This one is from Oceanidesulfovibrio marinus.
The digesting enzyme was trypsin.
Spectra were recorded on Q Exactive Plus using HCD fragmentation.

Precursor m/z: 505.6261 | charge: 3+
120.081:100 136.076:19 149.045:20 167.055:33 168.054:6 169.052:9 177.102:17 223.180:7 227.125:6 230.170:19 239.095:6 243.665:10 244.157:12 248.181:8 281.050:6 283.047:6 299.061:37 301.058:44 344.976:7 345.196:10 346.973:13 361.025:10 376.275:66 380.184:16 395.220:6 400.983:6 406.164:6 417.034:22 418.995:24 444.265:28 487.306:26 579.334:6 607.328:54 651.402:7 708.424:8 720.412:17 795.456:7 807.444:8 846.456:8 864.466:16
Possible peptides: {"(tmt)-DVYLSGFQK(tmt)": "99%"}
Monoisotopic mass: 1513.8546 Da | Precursor mass error: +1.2 ppm | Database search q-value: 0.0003 | Source protein: 4Fe-4S dicluster domain-containing protein (DQK91_03465, A0A6P1ZMU3) | Position in protein: 154-162 | Precursor neutral mass: 1513.856 Da
Peak labels:
120.081 Imm-F
136.076 Imm-Y
230.170 cleaved tag
244.157 y2-NH3²⁺
345.196 b1
376.275 y1
444.265 b2
487.306 y2-NH3
579.334 a3
607.328 b3
651.402 y3
708.424 y4
720.412 b4
795.456 y5
807.444 b5
846.456 b6-H2O
864.466 b6